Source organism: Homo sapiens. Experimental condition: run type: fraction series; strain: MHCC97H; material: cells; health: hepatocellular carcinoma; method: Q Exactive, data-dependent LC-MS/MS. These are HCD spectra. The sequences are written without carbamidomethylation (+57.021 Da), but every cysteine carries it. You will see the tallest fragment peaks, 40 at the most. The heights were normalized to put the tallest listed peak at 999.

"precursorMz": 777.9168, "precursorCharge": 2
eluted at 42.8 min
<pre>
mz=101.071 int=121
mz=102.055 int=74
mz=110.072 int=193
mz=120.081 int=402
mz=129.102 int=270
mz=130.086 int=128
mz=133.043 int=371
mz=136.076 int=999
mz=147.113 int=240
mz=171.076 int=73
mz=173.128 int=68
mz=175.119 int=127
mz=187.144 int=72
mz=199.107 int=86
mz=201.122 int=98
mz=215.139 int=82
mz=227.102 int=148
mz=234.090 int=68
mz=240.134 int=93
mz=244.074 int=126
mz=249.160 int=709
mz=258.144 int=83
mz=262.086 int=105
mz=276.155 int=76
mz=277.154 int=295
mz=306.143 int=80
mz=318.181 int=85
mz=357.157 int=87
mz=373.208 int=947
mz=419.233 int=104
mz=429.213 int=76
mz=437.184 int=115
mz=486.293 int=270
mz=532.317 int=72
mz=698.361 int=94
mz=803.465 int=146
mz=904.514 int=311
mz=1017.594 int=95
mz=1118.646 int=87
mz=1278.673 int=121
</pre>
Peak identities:
* 147.113 = y1
* 276.155 = y2
* 373.208 = y3
* 486.293 = y4
* 803.465 = y7
* 904.514 = y8
* 1017.594 = y9
* 1118.646 = y10
* 1278.673 = y11
* 277.154 = b2
* 437.184 = b3
* 129.102 = y1-H2O
* 130.086 = y1-NH3
* 258.144 = y2-H2O
* 249.160 = a2
* 187.144 = int TI-CO
* 199.107 = int PE-CO
* 215.139 = int TI
* 227.102 = int PE
* 234.090 = int CT-CO
* 244.074 = int CT-H2O
* 262.086 = int CT
* 306.143 = int TGF
* 318.181 = int GFI
* 102.055 = immonium E
* 120.081 = immonium F
* 133.043 = immonium C(cam)
* 136.076 = immonium Y
Best match: YLCTITGFILPEK
P(correct): 0.99
Molecular formula: C73H115N15O20S
Error: +1.7 ppm
Bond coverage: 9 of 12
Protein match: Ribonuclease P protein subunit p40 (RPP40, O75818)
Location: 277-289
Protein's organism: Homo sapiens